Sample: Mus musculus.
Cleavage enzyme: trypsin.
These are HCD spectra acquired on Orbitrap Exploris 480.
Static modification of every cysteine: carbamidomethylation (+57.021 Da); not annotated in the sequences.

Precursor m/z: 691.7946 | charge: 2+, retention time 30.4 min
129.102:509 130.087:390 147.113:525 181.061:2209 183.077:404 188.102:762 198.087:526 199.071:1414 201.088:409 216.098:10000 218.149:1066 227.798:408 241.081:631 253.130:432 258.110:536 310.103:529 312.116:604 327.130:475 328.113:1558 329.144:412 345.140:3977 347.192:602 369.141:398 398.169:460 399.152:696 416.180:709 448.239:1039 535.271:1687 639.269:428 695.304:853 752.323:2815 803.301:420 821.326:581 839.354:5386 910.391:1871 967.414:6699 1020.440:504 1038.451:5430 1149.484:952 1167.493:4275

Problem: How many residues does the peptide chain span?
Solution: The peptide is 14 residues long.

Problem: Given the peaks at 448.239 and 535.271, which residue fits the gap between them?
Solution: Measured gap 87.032 versus residue mass 87.032: a match to serine (S).

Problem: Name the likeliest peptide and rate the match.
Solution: SQEAGASGCSTEAK [99%]

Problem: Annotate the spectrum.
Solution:
147.113 → y(1)
218.149 → y(2)
347.192 → y(3)
448.239 → y(4)
535.271 → y(5)
695.304 → y(6)
752.323 → y(7)
839.354 → y(8)
910.391 → y(9)
967.414 → y(10)
1038.451 → y(11)
1167.493 → y(12)
216.098 → b(2)
345.140 → b(3)
416.180 → b(4)
129.102 → y(1)-H2O
130.087 → y(1)-NH3
1020.440 → y(11)-H2O
1149.484 → y(12)-H2O
639.269 → y(13)-H2O²⁺
198.087 → b(2)-H2O
199.071 → b(2)-NH3
327.130 → b(3)-H2O
328.113 → b(3)-NH3
398.169 → b(4)-H2O
399.152 → b(4)-NH3
188.102 → a(2)
183.077 → internal EA-H2O
201.088 → internal EA
258.110 → internal QE
329.144 → internal QEA

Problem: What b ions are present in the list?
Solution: b2, b3 and b4.

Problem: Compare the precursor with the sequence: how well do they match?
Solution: The computed m/z is 691.7963; the error is therefore -2.4 ppm.

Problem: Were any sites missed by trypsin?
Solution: Missed cleavages: none.